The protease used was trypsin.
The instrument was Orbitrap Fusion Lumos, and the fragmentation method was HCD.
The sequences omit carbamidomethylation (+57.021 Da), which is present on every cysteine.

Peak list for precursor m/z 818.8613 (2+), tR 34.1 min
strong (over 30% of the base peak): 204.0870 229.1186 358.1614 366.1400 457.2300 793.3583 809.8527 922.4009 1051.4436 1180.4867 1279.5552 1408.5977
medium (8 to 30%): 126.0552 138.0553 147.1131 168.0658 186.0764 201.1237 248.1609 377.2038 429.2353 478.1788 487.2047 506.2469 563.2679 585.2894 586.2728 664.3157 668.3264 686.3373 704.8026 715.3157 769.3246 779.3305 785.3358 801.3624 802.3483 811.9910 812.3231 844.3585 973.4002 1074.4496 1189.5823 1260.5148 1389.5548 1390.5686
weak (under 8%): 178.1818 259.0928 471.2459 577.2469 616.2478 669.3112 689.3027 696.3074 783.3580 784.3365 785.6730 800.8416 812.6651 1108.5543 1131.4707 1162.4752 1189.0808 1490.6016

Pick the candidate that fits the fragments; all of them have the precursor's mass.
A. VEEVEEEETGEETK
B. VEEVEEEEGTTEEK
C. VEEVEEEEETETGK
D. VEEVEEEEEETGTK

A fits best. Match counts for b and y ions: 26 for A, 20 for B, 18 for C and 20 for D.

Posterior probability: 99%
Peak identities: y1 at 147.1131; y2 at 248.1609; y3 at 377.2038; y4 at 506.2469; y5 at 563.2679; y6 at 664.3157; y7 at 793.3583; y8 at 922.4009; y9 at 1051.4436; y10 at 1180.4867; y11 at 1279.5552; y12 at 1408.5977; y12++ at 704.8026; y13++ at 769.3246; b2 at 229.1186; b3 at 358.1614; b4 at 457.2300; b5 at 586.2728; b6 at 715.3157; b7 at 844.3585; b8 at 973.4002; b9 at 1074.4496; b10 at 1131.4707; b11 at 1260.5148; b12 at 1389.5548; b13 at 1490.6016; y10-H2O at 1162.4752; a2 at 201.1237; a4 at 429.2353; precursor-H2O++ at 809.8527; int. EE at 259.0928; int. EEVE at 487.2047; b12 M+1 at 1390.5686